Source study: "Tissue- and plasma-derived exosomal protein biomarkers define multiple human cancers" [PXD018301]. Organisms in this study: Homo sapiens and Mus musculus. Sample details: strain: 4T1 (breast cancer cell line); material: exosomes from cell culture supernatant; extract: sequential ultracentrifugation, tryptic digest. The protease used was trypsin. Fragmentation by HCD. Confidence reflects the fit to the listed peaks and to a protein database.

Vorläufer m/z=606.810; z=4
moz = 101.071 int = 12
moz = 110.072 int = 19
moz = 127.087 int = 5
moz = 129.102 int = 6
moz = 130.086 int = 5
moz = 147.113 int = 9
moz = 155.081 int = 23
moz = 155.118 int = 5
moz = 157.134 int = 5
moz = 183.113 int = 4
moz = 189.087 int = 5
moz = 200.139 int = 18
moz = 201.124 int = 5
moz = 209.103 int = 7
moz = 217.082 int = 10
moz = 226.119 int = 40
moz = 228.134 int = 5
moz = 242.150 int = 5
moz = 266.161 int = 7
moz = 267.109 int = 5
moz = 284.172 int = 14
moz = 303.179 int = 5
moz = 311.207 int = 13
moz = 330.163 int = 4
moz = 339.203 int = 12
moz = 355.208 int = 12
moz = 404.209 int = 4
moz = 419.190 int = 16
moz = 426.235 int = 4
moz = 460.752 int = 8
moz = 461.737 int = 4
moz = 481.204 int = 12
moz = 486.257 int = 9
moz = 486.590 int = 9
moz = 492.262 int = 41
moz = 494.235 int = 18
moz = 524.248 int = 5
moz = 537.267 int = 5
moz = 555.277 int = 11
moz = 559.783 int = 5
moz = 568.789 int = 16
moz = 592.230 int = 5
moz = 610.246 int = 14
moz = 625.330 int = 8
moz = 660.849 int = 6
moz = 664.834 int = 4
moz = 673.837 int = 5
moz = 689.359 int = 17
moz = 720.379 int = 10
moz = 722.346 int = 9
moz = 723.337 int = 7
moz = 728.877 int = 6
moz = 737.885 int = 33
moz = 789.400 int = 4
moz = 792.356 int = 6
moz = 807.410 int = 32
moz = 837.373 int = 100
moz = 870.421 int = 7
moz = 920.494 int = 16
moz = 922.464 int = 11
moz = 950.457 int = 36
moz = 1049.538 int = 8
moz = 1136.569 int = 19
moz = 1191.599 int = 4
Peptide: (+57.02)-AVEHLDDLPGALSELSDLHAHK (prob. 0.65)
Marked peaks: 147.11 y1, 284.17 y2, 355.21 y3, 303.18 y5(2+), 720.38 y6, 807.41 y7, 404.21 y7(2+), 920.49 y8, 460.75 y8(2+), 1049.54 y9, 1136.57 y10, 568.79 y10(2+), 625.33 y11(2+), 660.85 y12(2+), 689.36 y13(2+), 737.89 y14(2+), 228.13 b2, 494.24 b4, 722.35 b6, 837.37 b7, 419.19 b7(2+), 950.46 b8, 129.10 y1-H2O, 130.09 y1-NH3, 266.16 y2-H2O, 789.40 y7-H2O, 559.78 y10-H2O(2+), 728.88 y14-H2O(2+), 101.07 a1, 200.14 a2, 922.46 a8, 127.09 int. PG-CO, 155.08 int. PG, 183.11 int. LS-H2O, 189.09 int. SE-CO, 201.12 int. LS, 209.10 int. HA, 217.08 int. SE, 226.12 int. PGA, 242.15 int. GAL, 267.11 int. EH, 330.16 int. LSE, 339.20 int. LPGA, 426.24 int. PGALS, 481.20 int. HLDD, 555.28 int. PGALSE, 110.07 Imm-H